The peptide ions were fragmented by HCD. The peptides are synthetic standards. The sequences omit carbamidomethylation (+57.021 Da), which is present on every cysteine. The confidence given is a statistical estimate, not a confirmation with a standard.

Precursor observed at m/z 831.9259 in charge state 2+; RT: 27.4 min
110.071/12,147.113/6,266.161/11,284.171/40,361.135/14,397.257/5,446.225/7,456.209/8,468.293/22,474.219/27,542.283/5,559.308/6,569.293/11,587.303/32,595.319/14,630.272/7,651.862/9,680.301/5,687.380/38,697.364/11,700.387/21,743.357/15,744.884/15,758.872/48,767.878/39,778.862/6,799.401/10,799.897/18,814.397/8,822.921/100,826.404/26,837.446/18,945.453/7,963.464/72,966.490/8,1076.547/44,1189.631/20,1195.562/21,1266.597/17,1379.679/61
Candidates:
1) SSDALLLHENDAIHK	99%
Modified residues: none | Theoretical neutral mass: 1661.8373 Da | Precursor mass error: -0.0 ppm | Cleavages seen: 11 of 14 | Order not fixed by the main ion series: S1-D3, N10-D11
Annotation: 110.071 [immonium H] | 147.113 [y1] | 266.161 [y2-H2O] | 284.171 [y2] | 361.135 [b4] | 397.257 [y3] | 446.225 [a5] | 456.209 [b5-H2O] | 468.293 [y4] | 474.219 [b5] | 559.308 [a6] | 569.293 [b6-H2O] | 587.303 [b6] | 595.319 [y10++] | 651.862 [y11++] | 687.380 [y12++] | 697.364 [y6] | 700.387 [b7] | 758.872 [b14++] | 822.921 [p-H2O++] | 826.404 [y7] | 837.446 [b8] | 945.453 [y8-H2O] | 963.464 [y8] | 966.490 [b9] | 1076.547 [y9] | 1189.631 [y10] | 1195.562 [b11] | 1266.597 [b12] | 1379.679 [b13]